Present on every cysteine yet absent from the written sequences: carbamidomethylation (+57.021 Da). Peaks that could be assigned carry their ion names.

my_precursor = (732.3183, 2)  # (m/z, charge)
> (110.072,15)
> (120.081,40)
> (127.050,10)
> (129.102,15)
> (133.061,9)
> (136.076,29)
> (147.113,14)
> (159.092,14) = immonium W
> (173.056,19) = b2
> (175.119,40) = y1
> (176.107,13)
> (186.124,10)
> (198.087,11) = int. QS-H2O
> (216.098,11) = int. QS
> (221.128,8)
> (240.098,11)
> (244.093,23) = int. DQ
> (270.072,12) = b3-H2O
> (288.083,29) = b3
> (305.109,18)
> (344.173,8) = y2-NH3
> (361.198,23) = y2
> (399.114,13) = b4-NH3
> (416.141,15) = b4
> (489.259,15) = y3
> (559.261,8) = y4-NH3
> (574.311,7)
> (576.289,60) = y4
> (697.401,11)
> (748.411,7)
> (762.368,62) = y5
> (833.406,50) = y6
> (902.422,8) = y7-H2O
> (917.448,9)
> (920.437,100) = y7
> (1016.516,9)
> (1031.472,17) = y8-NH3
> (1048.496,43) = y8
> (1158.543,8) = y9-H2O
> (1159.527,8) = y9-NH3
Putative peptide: N[Deamidated]GDQQSAWSQWR
Estimated probability: 95%
Precursor error: -0.3 ppm
Share of listed intensity explained: 72%
Cleavages seen: 10 of 11
Order not shown by the fragments: N1-G2

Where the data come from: Organisms in this study: Spodoptera frugiperda and Trichoplusia ni. Conditions of this sample: strain: Sf21; material: cells; extract: tryptic peptides, high pH reversed-phase prefractionated; method: MaxQuant Andromeda peak list, HCD FTMS. The enzyme used for digestion was trypsin. These are deconvoluted peaks, so an ion of higher charge, the precursor included, can appear at its 1+ m/z.